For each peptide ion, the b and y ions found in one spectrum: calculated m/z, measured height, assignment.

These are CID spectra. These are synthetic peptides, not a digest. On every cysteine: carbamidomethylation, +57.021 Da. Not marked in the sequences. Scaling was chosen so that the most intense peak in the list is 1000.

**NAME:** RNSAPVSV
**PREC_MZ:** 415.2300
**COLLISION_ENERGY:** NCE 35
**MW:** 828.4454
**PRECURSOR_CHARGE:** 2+
#ProductMz	Abundance	label
205.1183	530	y2
263.6403	20	b5++
313.1745	20	b6++
356.6905	410	b7++
401.2395	310	y4
429.2205	340	b4
526.2732	10	b5
625.3416	1000	b6
712.3737	430	b7
//

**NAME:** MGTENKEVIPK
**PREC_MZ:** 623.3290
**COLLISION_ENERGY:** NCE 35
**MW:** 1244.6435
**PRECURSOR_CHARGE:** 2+
#ProductMz	Abundance	label
244.1656	450	y2
331.1523	20	b6++
357.2496	70	y3
414.2529	30	y7++
419.1595	30	b4
456.3181	80	y4
501.7499	20	b9++
529.2980	60	y9++
533.2025	40	b5
550.2762	50	b10++
557.8088	110	y10++
585.3607	60	y5
661.2974	70	b6
713.4556	50	y6
790.3400	70	b7
827.4985	90	y7
889.4084	180	b8
956.5411	30	y8
1002.4924	1000	b9
1057.5887	10	y9
1099.5452	40	b10
1114.6102	20	y10
//

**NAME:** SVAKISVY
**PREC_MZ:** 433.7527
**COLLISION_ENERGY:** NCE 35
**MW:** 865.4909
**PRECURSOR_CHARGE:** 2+
#ProductMz	Abundance	label
182.0812	270	y1
187.1077	300	b2
258.1448	30	b3
281.1496	30	y2
343.2158	10	b7++
368.1816	10	y3
386.2398	20	b4
481.2657	30	y4
499.3239	30	b5
586.3559	40	b6
609.3607	50	y5
680.3978	1000	y6
685.4243	410	b7
//

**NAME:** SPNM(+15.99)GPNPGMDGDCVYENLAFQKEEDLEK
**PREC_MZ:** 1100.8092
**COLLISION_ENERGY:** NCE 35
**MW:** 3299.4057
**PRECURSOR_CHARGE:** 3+
#ProductMz	Abundance	label
389.2395	60	y3
446.1704	40	b4
503.1919	30	b5
504.2664	30	y4
583.2904	20	y9++
618.8090	30	y10++
633.3090	60	y5
675.3510	30	y11++
714.2875	160	b7
732.3724	60	y12++
762.3516	60	y6
796.8937	30	y13++
811.3403	10	b8
868.3618	20	b9
878.4254	130	y14++
890.4465	90	y7
927.9597	30	y15++
999.4023	80	b10
1007.9750	220	y16++
1018.5051	150	y8
1065.4884	140	y17++
1114.4292	50	b11
1151.5126	150	y19++
1165.5735	130	y9
1171.4507	20	b12
1217.0328	80	y20++
1236.6107	170	y10
1245.5436	110	y21++
1286.4777	120	b13
1294.0699	1000	y22++
1334.5592	30	b24++
1349.6947	20	y11
1351.0914	40	y23++
1399.0806	30	b25++
1399.6178	330	y24++
1428.1285	450	y25++
1446.5083	40	b14
1456.5940	100	b26++
1463.7377	60	y12
1501.6462	100	y26++
1545.5767	60	b15
1558.6677	60	y27++
1577.6573	50	b28++
1592.7803	30	y13
1708.6400	20	b16
1755.8436	30	y14
1837.6826	20	b17
//

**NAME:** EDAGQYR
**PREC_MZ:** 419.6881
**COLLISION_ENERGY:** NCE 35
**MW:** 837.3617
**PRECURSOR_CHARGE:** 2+
#ProductMz	Abundance	label
175.1190	220	y1
245.0768	60	b2
262.1348	20	y4++
297.6534	420	y5++
316.1139	20	b3
338.1823	1000	y2
355.1668	200	y6++
373.1354	20	b4
466.2408	160	y3
501.1940	10	b5
523.2623	290	y4
594.2994	120	y5
//

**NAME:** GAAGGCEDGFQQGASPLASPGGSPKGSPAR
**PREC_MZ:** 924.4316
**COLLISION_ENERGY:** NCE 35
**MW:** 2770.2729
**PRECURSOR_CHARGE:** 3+
#ProductMz	Abundance	label
343.2088	30	y3
356.7086	30	y7++
400.2247	30	y8++
428.7354	30	y9++
430.2408	20	y4
457.2462	40	y10++
474.1765	20	b6
487.2623	110	y5
505.7725	540	y11++
549.2885	660	y12++
584.8071	180	y13++
603.2191	40	b7
615.3573	30	y6
641.3491	40	y14++
689.8755	1000	y15++
712.4100	210	y7
718.2461	140	b8
733.3915	800	y16++
768.9101	110	y17++
775.2675	30	b9
797.4208	930	y18++
799.4421	40	y8
856.4636	50	y9
861.4501	590	y19++
913.4850	90	y10
999.0136	180	y21++
1010.5378	430	y11
1027.5243	830	y22++
1050.3945	140	b11
1085.0378	540	y23++
1097.5698	190	y12
1143.0162	30	b25++
1149.5591	430	y24++
1168.6069	70	y13
1171.5270	20	b26++
1178.4531	140	b12
1215.0430	20	b27++
1229.5745	210	y25++
1235.4746	40	b13
1258.0852	180	y26++
1281.6909	20	y14
1286.5958	230	y27++
1306.5117	110	b14
1322.1144	30	y28++
1357.6331	10	y29++
1378.7438	70	y15
1393.5437	140	b15
1465.7758	10	y16
1603.6805	30	b17
1674.7177	70	b18
1761.7496	70	b19
//

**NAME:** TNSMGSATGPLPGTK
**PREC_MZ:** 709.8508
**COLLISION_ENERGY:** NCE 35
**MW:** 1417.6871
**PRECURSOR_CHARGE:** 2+
#ProductMz	Abundance	label
216.0979	50	b2
248.1605	20	y2
303.1299	80	b3
305.1819	20	y3
385.7240	20	y8++
402.2347	1000	y4
434.1704	40	b4
491.1919	30	b5
493.2693	40	y11++
515.3188	20	y5
558.7896	30	y12++
578.2239	50	b6
602.3055	180	y13++
612.3715	260	y6
649.2610	90	b7
659.3270	10	y14++
669.3930	710	y7
750.3087	100	b8
770.4407	660	y8
807.3301	50	b9
841.4778	320	y9
928.5098	220	y10
985.5313	640	y11
1017.4670	480	b11
1114.5198	20	b12
1116.5718	160	y12
1171.5413	10	b13
1203.6038	220	y13
1272.5889	60	b14
//

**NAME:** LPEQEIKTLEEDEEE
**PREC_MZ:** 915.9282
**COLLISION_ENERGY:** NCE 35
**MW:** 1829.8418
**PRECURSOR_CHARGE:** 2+
#ProductMz	Abundance	label
277.1030	20	y2
340.1867	60	b3
406.1456	30	y3
468.2453	80	b4
470.2609	20	b8++
521.1725	100	y4
526.8030	30	b9++
591.3243	20	b10++
597.2878	400	b5
650.2151	130	y5
655.8455	60	b11++
682.3092	120	y11++
710.3719	630	b6
713.3590	640	b12++
746.3385	40	y12++
777.8803	340	b13++
779.2578	220	y6
810.8598	60	y13++
838.4669	280	b7
842.4016	1000	b14++
859.3862	640	y14++
892.3418	120	y7
939.5146	160	b8
993.3895	180	y8
1052.5986	490	b9
1121.4845	440	y9
1181.6412	550	b10
1234.5685	290	y10
1310.6838	400	b11
1363.6111	120	y11
1425.7108	250	b12
1491.6697	60	y12
1554.7534	190	b13
1620.7123	100	y13
//

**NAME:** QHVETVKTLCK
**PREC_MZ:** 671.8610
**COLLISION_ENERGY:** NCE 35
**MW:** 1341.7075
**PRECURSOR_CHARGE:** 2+
#ProductMz	Abundance	label
521.2752	500	y4
598.8082	500	b10++
607.8317	250	y10++
649.3702	1000	y5
978.5289	500	y8
1077.5973	500	y9
//